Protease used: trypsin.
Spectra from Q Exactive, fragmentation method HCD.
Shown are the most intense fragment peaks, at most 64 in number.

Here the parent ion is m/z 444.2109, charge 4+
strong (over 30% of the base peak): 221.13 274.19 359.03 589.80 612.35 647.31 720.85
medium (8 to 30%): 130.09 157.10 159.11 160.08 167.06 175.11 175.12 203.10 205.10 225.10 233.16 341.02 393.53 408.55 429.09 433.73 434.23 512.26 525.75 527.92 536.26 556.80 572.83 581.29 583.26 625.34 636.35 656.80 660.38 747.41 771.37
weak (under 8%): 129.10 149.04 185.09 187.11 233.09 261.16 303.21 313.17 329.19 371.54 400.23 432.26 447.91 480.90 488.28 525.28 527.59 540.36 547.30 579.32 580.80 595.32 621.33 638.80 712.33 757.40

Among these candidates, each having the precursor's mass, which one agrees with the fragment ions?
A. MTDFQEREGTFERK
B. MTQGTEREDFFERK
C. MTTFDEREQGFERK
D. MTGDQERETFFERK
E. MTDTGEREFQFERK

C, sequence MTTFDEREQGFERK. Matching b and y ions: 5 for A, 5 for B, 12 for C, 8 for D and 5 for E.

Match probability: 0.99
Assigned peaks: y1-H2O 129.10; y1-NH3 130.09; a2 205.10; b2 233.09; y2 303.21; y9 3+ 393.53; y3 432.26; y11 3+ 480.90; y8 2+ 525.28; y4 579.32; y9-H2O 2+ 580.80; y9 2+ 589.80; y5 636.35; y10-NH3 2+ 638.80; y10 2+ 647.31; y11-NH3 2+ 712.33; y11 2+ 720.85; y12 2+ 771.37
Apparently also in the isolation window: HSLFGPAR (2+, m/z 442.74): y1 175.12; b2 225.10; y4 400.23; y5 547.30; y6 660.38; y7 747.41